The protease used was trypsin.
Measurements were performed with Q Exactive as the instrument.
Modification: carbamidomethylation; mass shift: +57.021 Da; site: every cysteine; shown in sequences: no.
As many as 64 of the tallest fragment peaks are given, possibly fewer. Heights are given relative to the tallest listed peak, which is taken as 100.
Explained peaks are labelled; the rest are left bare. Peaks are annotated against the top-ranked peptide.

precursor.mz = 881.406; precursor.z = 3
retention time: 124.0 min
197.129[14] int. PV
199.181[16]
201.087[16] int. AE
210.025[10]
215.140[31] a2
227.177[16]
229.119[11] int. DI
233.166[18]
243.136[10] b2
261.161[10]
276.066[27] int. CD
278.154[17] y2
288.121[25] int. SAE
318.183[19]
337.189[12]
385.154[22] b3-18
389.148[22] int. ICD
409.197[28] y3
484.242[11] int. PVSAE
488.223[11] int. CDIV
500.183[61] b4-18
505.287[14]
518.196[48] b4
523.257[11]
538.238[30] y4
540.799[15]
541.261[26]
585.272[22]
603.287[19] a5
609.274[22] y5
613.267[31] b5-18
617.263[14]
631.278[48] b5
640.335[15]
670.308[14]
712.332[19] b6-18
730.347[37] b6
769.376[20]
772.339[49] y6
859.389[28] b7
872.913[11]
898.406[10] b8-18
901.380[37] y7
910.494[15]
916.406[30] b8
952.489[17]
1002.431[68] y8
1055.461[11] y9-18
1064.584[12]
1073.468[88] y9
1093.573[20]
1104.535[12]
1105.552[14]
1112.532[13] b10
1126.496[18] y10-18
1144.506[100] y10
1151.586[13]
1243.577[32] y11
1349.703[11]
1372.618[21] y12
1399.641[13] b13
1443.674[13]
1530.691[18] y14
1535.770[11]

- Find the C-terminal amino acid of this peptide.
  The residue is lysine (K).

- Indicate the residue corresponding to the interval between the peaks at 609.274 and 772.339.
  Gap of 163.065 observed, consistent with residue mass 163.063 for tyrosine (Y).

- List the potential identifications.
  {"EICDIVEGPVSAEVAATEYAEMMK": "99%"}